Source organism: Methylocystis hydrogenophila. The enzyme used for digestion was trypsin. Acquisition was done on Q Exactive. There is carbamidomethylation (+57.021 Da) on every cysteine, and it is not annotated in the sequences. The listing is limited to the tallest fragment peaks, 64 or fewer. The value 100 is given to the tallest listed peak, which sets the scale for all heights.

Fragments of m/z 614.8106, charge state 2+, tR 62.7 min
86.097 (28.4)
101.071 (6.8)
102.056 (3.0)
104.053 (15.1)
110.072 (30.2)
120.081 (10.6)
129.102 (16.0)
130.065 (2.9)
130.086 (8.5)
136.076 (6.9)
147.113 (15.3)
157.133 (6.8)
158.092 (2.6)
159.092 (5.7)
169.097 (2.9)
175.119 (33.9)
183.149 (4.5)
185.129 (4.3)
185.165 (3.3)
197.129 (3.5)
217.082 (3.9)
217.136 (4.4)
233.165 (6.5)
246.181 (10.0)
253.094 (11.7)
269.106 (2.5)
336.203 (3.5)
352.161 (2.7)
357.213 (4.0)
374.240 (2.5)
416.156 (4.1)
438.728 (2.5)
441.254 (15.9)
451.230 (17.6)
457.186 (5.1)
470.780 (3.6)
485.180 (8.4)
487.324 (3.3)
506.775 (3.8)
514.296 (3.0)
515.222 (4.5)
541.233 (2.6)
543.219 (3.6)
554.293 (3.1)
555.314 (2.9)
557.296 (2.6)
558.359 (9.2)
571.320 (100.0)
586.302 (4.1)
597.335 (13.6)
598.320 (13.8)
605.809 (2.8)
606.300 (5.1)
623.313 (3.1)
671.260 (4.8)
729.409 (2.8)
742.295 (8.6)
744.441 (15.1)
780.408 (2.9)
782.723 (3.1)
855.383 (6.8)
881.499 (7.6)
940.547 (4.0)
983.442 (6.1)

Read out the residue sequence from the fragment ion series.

The 2+ precursor ion, m/z 614.8106, has neutral mass 1227.607 Da.

y fragments, read from the C-terminus, starting with one water and one proton (19.018):
y1 147.113: +128.095 = K
y2 246.181: +99.068 = V
y3 374.240: +128.059 = Q
y4 487.324: +113.084 = L/I
y5 558.359: +71.035 = A
y6 744.441: +186.082 = W
y7 881.499: +137.058 = H
From the end of the y ladder to the whole peptide (MH+): 347.11 = a gap of unknown composition

b-ion ladder, read starting at the N-terminus, from a single proton (1.007):
b2 217.082: +216.075 = a gap that may be D + T, or E + S (this step gives no order)
b4 485.180: +268.098 = a gap that may be H + M (this step gives no order)
b5 671.260: +186.080 = W
b6 742.295: +71.035 = A
b7 855.383: +113.088 = L/I
b8 983.442: +128.059 = Q
From the end of the b ladder to the whole peptide (MH+, less water): 227.16 = a gap that may be K + V (this step gives no order)

Given the precursor mass, the b ion at 217.082 and the y ion at 881.499 break bonds that are 131.04 apart: M

That gives [gap 216.075]MHWALQVK; these steps do not settle the rest. I and L are not distinguished.

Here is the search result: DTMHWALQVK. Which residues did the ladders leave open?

The gap of 216.075 is DT, calculated 216.075.
Peptide mass: 1227.607 Da (calculated).

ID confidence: 0.99
Identified fragments:
- 110.072: H immonium
- 86.097: L/I immonium
- 129.102: y1-H2O+
- 441.254: y7++
- 147.113: y1+
- 104.053: M immonium
- 744.441: y6+
- 246.181: y2+
- 558.359: y5+
- 742.295: b6+
- 130.086: y1-NH3+
- 485.180: b4+
- 881.499: y7+
- 855.383: b7+
- 101.071: Q immonium
- 983.442: b8+
- 159.092: W immonium
- 606.300: p-NH3++
- 457.186: a4+
- 671.260: b5+
- 357.213: y3-NH3+
- 217.082: b2+
- 506.775: y8++
- 487.324: y4+
- 605.809: p-H2O++
- 557.296: y9++
- 374.240: y3+